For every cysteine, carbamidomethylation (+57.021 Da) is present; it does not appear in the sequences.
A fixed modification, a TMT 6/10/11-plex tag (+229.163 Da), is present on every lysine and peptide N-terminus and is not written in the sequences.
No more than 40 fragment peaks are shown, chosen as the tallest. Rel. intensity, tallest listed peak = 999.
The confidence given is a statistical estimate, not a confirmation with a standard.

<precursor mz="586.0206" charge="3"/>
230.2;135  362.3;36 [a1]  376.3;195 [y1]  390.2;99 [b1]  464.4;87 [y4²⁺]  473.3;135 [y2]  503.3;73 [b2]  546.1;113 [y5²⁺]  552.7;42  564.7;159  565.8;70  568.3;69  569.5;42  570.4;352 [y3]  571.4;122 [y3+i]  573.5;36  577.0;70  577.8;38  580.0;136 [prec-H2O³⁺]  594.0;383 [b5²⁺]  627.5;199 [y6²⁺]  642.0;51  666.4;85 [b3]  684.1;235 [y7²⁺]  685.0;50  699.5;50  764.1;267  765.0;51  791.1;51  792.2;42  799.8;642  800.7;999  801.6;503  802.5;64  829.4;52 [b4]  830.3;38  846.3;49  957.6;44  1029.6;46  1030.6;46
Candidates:
1) CIYYKPPK	confident, 99%
Mass error: +2.2 ppm | Intensity explained: 39% | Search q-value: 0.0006 | Protein match: Leukocyte-associated immunoglobulin-like receptor 1 (LAIR1, Q6GTX8) | Measured neutral mass: 1755.040 Da | Stretches of unproven order: none

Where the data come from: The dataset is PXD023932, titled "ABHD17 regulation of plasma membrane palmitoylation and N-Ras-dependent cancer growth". This sample is of Homo sapiens origin. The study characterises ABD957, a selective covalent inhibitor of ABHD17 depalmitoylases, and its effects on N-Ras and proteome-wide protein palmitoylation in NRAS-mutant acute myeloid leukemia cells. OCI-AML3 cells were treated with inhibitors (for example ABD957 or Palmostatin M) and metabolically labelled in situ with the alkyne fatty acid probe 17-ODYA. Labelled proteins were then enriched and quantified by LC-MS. Recorded for this sample: strain: OCI-AML3; material: cells. Enzyme: trypsin. Precursor fragmentation: CID. Expect fragment mass errors of up to 0.5 m/z.